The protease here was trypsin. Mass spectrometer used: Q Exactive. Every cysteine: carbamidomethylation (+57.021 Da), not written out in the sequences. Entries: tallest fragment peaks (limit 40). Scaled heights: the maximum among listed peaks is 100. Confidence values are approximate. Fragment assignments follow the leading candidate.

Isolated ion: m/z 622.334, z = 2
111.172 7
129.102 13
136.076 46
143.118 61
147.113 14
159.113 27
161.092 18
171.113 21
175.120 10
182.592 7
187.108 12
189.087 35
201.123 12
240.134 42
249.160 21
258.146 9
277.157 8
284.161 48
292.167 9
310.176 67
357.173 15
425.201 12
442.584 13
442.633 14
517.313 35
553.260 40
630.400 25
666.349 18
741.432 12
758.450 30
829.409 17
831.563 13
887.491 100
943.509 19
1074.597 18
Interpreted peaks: 129.10 = y1-H2O, 136.08 = immonium Y, 147.11 = y1, 161.09 = a2, 189.09 = b2, 284.16 = b3-H2O, 292.17 = y2-H2O, 310.18 = y2, 425.20 = y3, 553.26 = y5, 666.35 = y6, 829.41 = y7
Rank 1: TSILYIGADYK
Posterior probability: 0.99
PTMs: none
Molecular formula: C58H90N12O18
Explained intensity: 39%
Bond coverage: 7 of 10
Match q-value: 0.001
From protein: Outer membrane-associated lipoprotein TP0453 domain-containing protein (HMPREF9195_02297, A0AA87TFN0)
Location: 46-56
Neutral mass: 1242.653 Da
Residues the ladder does not order: T1-S2, G7-A8